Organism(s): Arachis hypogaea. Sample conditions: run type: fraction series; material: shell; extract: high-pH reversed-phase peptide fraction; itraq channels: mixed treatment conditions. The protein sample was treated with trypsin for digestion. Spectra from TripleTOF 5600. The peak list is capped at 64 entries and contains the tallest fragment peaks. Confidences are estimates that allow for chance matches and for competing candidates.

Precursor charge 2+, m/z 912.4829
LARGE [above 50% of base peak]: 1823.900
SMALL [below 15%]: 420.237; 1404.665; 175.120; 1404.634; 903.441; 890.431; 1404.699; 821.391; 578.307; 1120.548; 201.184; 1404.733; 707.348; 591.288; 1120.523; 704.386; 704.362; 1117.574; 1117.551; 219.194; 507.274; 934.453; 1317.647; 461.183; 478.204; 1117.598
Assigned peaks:
- prec, 1823.900
- b1, 420.237
- y13, 1404.665
- y1, 175.120
- prec-H2O^2, 903.441
- y8, 890.431
- b5, 821.391
- b3, 578.307
- b8, 1120.548
- b4, 707.348
- y5, 591.288
- y6, 704.386
- y10, 1117.574
- b2, 507.274
- y12, 1317.647
- y4-NH3, 461.183
- y4, 478.204
Top candidate: (itraq8)-DSAENLGELLMGDR [99%]
Mods: an iTRAQ 8-plex tag on the N-terminus
Formula: C68[13C]7H126N21[15N]O28S
Calculated monoisotopic mass: 1822.9038 Da
Mass error: +26.0 ppm
Explained intensity: 91%
Cleavages seen: 10 of 13
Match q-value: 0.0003
Observed mass: 1822.951 Da